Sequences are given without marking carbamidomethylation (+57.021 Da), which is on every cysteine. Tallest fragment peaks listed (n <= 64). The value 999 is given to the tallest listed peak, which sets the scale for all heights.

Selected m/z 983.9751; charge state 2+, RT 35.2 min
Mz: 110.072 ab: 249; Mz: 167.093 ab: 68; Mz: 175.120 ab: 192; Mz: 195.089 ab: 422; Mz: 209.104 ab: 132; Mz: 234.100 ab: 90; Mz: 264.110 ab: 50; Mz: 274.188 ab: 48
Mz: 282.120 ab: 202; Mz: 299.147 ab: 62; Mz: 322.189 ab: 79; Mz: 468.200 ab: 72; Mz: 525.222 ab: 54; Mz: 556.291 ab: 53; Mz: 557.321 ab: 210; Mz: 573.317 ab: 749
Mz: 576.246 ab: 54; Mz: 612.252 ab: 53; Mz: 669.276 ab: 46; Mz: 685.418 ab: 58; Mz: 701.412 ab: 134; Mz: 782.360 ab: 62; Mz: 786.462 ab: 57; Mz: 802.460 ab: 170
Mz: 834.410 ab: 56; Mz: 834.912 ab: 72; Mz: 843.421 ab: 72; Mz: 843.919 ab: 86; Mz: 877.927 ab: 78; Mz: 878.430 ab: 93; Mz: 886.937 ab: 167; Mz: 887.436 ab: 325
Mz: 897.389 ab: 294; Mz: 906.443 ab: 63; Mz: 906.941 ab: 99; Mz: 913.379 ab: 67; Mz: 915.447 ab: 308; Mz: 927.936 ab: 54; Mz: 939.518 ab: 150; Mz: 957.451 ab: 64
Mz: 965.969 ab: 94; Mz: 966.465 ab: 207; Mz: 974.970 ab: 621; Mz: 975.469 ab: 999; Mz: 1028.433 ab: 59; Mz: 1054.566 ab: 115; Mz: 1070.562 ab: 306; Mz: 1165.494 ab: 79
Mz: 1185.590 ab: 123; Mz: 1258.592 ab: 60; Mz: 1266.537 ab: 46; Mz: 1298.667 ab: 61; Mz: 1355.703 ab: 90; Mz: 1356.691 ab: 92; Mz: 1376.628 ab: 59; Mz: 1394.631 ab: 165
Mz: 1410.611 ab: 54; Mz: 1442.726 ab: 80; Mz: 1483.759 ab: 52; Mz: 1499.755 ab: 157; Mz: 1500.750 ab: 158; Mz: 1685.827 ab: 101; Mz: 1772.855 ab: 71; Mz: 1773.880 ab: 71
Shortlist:
- HGSWGSGLDMHTKPW(ox)VR - 90%
- HGSWGSGLDMHTKP(ox)WVR - 10%
The site of the modification is ambiguous.
Molecular formula: C87H127N27O24S
Calculated mass: 1965.9268 Da
Precursor mass error: +4.5 ppm
Share of listed intensity explained: 82%
Protein: Betaine--homocysteine S-methyltransferase 1 (BHMT, Q93088)
Position in protein: 328-344
Neutral mass: 1965.936 Da
Order taken from the database: P14-W15
Labelled peaks (top candidate): 110.072: imm H, 167.093: a2, 175.120: y1, 195.089: b2, 264.110: b3-H2O, 274.188: y2, 282.120: b3, 468.200: b4, 525.222: b5, 556.291: y4-NH3, 573.317: y4, 612.252: b6, 669.276: b7, 701.412: y5, 782.360: b8, 802.460: y6, 834.410: y14-H2O^2, 834.912: y14-NH3^2, 843.421: y14^2, 843.919: y14^2+i, 877.927: y15-H2O^2, 878.430: y15-NH3^2, 886.937: y15^2, 887.436: y15^2+i, 897.389: b9, 906.443: y16-H2O^2, 906.941: y16-NH3^2, 915.447: y16^2, 939.518: y7, 974.970: prec-H2O^2, 975.469: prec-NH3^2, 1028.433: b10, 1070.562: y8, 1165.494: b11, 1185.590: y9, 1266.537: b12, 1298.667: y10, 1355.703: y11, 1376.628: b13-H2O, 1394.631: b13, 1442.726: y12, 1499.755: y13, 1500.750: y13+i, 1685.827: y14, 1772.855: y15

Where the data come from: The sample under study is from Homo sapiens. Peptides were produced with trypsin as the protease. Acquired with HCD fragmentation.